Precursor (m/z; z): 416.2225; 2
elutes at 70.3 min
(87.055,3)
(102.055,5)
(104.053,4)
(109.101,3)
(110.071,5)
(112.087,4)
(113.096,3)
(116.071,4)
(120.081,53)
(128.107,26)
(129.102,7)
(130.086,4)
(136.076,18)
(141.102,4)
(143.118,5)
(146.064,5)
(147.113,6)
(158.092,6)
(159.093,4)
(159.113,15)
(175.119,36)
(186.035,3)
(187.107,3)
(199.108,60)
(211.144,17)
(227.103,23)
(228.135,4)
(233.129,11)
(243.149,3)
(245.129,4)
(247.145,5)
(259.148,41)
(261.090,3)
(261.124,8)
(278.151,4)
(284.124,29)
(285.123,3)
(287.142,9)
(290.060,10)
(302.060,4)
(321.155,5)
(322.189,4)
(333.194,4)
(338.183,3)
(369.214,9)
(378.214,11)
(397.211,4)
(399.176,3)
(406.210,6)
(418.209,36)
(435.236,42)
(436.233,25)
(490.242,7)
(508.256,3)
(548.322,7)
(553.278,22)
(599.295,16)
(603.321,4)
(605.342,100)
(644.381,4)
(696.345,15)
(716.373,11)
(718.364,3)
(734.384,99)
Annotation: 175.119 y1 +R, 338.183 y2 +Y, 435.236 y3 +P, 548.322 y4 +L, 605.342 y5 +G, 734.384 y6 +E, 227.103 b2 +PE, 284.124 b3 +G, 397.211 b4 +L, 158.092 y1-17, 321.155 y2-17, 418.209 y3-17, 716.373 y6-18, 199.108 a2, 369.214 a4, 211.144 int. LP, 233.129 int. PY-28, 261.124 int. PY, 102.055 imm E, 112.087 imm R-17, 136.076 imm Y
Best match: PEGLPYR (secure, 99%)
Chemical formula: C38H58N10O11 | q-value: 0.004 | Species: Bombyx mori | Measured neutral mass: 830.430 Da | Order not shown by the fragments: none

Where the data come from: Derived from Bombyx mori. Sample details: material: whole animal; time: egg, freshly laid (white); stage: egg. Proteolysis: trypsin. Data were collected with HCD fragmentation on Orbitrap Exploris 480.